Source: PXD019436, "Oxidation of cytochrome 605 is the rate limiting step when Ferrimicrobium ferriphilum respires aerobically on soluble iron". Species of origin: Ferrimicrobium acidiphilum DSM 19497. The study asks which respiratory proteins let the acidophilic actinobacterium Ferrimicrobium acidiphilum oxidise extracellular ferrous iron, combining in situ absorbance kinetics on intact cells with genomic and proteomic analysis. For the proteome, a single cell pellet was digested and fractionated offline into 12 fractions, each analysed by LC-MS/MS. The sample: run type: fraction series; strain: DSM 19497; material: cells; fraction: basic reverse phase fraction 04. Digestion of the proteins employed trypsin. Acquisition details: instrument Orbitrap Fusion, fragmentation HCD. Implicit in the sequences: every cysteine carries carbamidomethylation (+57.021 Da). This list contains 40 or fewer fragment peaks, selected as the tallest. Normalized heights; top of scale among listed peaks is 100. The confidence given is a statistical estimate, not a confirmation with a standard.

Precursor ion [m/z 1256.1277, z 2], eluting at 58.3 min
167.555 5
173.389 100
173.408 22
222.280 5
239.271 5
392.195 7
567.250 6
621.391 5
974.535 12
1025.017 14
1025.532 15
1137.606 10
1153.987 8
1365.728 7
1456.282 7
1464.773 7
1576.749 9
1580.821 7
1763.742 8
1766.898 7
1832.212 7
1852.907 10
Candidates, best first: {"ELGYPVSWDVDLYGELLAVMGGK": 0.90}
Modified residues: none
Molecular formula: C116H175N25O35S
Share of listed intensity explained: 21%
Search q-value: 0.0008
Protein match: Phosphorylated carbohydrates phosphatase (FEAC_25140, A0A0D8FU21)
Position in protein: 32-54
Residues whose order the peaks leave open: E1-Y4, P5-V6, S7-D9, V10-L12, G14-V19, M20-K23
Interpreted peaks:
392.195 → y4
974.535 → y10
1137.606 → y11
1464.773 → y14
1852.907 → y17
1025.017 → y19^2